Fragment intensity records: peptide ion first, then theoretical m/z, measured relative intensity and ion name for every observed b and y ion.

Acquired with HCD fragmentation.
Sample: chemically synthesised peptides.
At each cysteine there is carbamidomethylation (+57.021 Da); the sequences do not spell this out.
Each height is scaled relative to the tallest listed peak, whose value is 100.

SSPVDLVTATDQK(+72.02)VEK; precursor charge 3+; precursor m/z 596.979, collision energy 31
147.113:79 "y(1)", 175.071:73 "b(2)", 272.124:2 "b(3)", 276.155:48 "y(2)", 352.203:10 "y(5)^2"
371.193:7 "b(4)", 375.224:18 "y(3)", 409.716:16 "y(6)^2", 460.240:14 "y(7)^2", 486.219:7 "b(5)"
575.340:19 "y(4)", 595.817:3 "y(10)^2", 599.304:10 "b(6)", 652.359:10 "y(11)^2", 698.372:20 "b(7)"
703.398:52 "y(5)", 759.406:1 "y(13)^2", 807.933:11 "y(14)^2", 818.425:72 "y(6)", 870.457:1 "b(9)"
919.473:100 "y(7)", 971.504:3 "b(10)", 990.510:51 "y(8)", 1091.558:57 "y(9)", 1190.626:9 "y(10)"
1214.590:2 "b(12)", 1418.737:1 "y(12)"

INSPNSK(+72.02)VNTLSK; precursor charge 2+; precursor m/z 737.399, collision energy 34
147.113:33 "y(1)", 228.134:75 "b(2)", 234.145:49 "y(2)", 315.166:36 "b(3)", 347.229:16 "y(3)"
448.277:16 "y(4)", 562.320:56 "y(5)", 580.320:100 "y(10)^2", 623.836:31 "y(11)^2", 661.388:46 "y(6)"
813.410:6 "b(7)", 861.504:22 "y(7)", 948.536:61 "y(8)", 1062.579:44 "y(9)", 1159.632:99 "y(10)"
1246.664:50 "y(11)", 1360.707:10 "y(12)"

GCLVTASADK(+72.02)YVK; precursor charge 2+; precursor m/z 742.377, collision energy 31
147.113:14 "y(1)", 246.181:5 "y(2)", 331.143:5 "b(3)", 409.245:14 "y(3)", 477.251:1 "y(8)^2"
527.774:1 "y(9)^2", 577.309:1 "y(10)^2", 602.297:1 "b(6)", 609.361:15 "y(4)", 619.790:2 "b(11)^2"
633.851:1 "y(11)^2", 689.329:2 "b(7)", 724.388:19 "y(5)", 795.425:13 "y(6)", 882.457:43 "y(7)"
953.494:30 "y(8)", 1054.542:100 "y(9)", 1075.509:1 "b(10)", 1153.610:36 "y(10)", 1266.694:13 "y(11)"

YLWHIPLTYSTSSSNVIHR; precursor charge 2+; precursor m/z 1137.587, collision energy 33
175.119:5 "y(1)", 277.155:4 "b(2)", 463.234:4 "b(3)", 600.293:40 "b(4)", 713.377:22 "b(5)"
781.402:2 "y(14)^2", 812.437:2 "y(7)", 899.469:2 "y(8)", 1000.517:3 "y(9)", 1087.549:4 "y(10)"
1250.612:5 "y(11)", 1351.660:5 "y(12)", 1464.744:3 "y(13)", 1561.797:100 "y(14)", 1674.881:10 "y(15)"

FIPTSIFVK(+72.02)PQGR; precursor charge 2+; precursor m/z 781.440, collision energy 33
175.119:14 "y(1)", 232.140:5 "y(2)", 261.160:9 "b(2)", 358.213:1 "b(3)", 360.199:2 "y(3)"
452.256:3 "y(7)^2", 457.252:62 "y(4)", 459.260:2 "b(4)", 508.798:2 "y(8)^2", 546.292:11 "b(5)"
651.364:7 "y(11)^2", 657.368:42 "y(5)", 659.376:3 "b(6)", 756.436:53 "y(6)", 903.505:100 "y(7)"
905.513:8 "b(8)", 1016.589:26 "y(8)", 1103.621:52 "y(9)", 1105.629:9 "b(9)", 1202.682:6 "b(10)"
1204.668:26 "y(10)", 1301.721:52 "y(11)"

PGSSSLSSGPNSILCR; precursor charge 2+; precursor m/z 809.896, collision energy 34
155.081:17 "b(2)", 175.119:17 "y(1)", 242.114:20 "b(3)", 329.146:7 "b(4)", 335.150:8 "y(2)"
416.178:5 "b(5)", 448.234:12 "y(3)", 529.262:5 "b(6)", 561.318:5 "y(4)", 616.294:4 "b(7)"
648.350:6 "y(5)", 760.347:2 "b(9)", 762.393:2 "y(6)", 859.445:24 "y(7)", 916.467:45 "y(8)"
1003.499:52 "y(9)", 1090.531:100 "y(10)", 1203.615:27 "y(11)", 1290.647:23 "y(12)", 1377.679:11 "y(13)"
1464.711:8 "y(14)", 1521.733:14 "y(15)"

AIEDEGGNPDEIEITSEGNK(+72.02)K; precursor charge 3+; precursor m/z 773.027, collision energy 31
147.113:80 "y(1)", 185.128:52 "b(2)", 231.140:2 "y(3)^2", 347.229:23 "y(2)", 429.198:20 "b(4)"
461.272:5 "y(3)", 518.293:72 "y(4)", 558.241:5 "b(5)", 615.262:17 "b(6)", 647.336:62 "y(5)"
672.284:6 "b(7)", 717.852:12 "y(12)^2", 734.368:84 "y(6)", 766.378:3 "y(13)^2", 786.326:14 "b(8)"
835.416:100 "y(7)", 880.421:3 "y(16)^2", 883.379:9 "b(9)", 948.500:64 "y(8)", 998.406:14 "b(10)"
1002.456:2 "y(18)^2", 1077.542:23 "y(9)", 1085.985:12 "b(20)^2", 1123.519:2 "y(20)^2", 1127.449:42 "b(11)"
1190.626:12 "y(10)", 1240.533:5 "b(12)", 1319.669:3 "y(11)", 1369.575:10 "b(13)"

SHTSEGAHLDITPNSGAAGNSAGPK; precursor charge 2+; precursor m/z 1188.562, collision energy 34
225.098:40 "b(2)", 301.187:50 "y(3)", 326.146:23 "b(3)", 372.224:38 "y(4)", 459.256:34 "y(5)"
573.299:19 "y(6)", 630.321:44 "y(7)", 670.279:37 "b(7)", 807.338:34 "b(8)", 920.422:23 "b(9)"
1035.449:63 "b(10)", 1127.544:100 "y(13)", 1148.533:25 "b(11)", 1228.592:35 "y(14)", 1341.676:20 "y(15)"
1569.787:27 "y(17)"